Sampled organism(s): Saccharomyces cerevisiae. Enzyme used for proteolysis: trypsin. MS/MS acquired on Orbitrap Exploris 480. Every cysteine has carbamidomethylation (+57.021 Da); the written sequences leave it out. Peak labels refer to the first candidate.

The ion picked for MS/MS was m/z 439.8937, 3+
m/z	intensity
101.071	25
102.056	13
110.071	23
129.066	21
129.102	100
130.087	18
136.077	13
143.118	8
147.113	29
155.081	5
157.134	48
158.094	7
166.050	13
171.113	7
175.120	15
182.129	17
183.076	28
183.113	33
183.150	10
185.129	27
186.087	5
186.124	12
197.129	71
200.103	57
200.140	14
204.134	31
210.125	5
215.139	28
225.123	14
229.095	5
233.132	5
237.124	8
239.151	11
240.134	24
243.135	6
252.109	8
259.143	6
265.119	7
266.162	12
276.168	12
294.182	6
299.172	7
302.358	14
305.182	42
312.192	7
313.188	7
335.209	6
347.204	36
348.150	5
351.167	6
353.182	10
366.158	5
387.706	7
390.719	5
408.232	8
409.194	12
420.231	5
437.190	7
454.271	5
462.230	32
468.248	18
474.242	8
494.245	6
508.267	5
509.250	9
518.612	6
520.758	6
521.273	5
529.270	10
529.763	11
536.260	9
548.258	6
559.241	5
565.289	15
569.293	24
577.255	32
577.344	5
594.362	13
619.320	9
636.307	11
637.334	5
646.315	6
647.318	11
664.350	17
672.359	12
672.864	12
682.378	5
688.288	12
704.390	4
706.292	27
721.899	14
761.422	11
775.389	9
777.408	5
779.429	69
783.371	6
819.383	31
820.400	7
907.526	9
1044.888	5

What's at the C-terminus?
Arginine, i.e. R.

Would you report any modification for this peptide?
No, none to report.

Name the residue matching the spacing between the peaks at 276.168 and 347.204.
The spacing of 71.036 matches alanine (A), whose residue mass is 71.037.

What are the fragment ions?
y1 = 175.120, y2 = 276.168, y3 = 347.204, y4 = 462.230, y5 = 577.255, y6 = 706.292, y7 = 819.383, y8++ = 474.242, b2 = 243.135, y1-NH3 = 158.094, y2-NH3 = 259.143, y5-H2O = 559.241, y6-H2O = 688.288, y9-H2O++ = 529.270, y9-NH3++ = 529.763, b2-H2O = 225.123, b3-H2O = 353.182, b5-H2O = 594.362, a1 = 102.056, a2 = 215.139, imm(Q) = 101.071

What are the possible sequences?
EIQKLEDDATR (confident)

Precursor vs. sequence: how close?
The theoretical m/z is 439.8930, which gives an error of +1.6 ppm.

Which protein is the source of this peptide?
Large ribosomal subunit protein mL50 (MRPL13, Q02204), residues 245 to 255.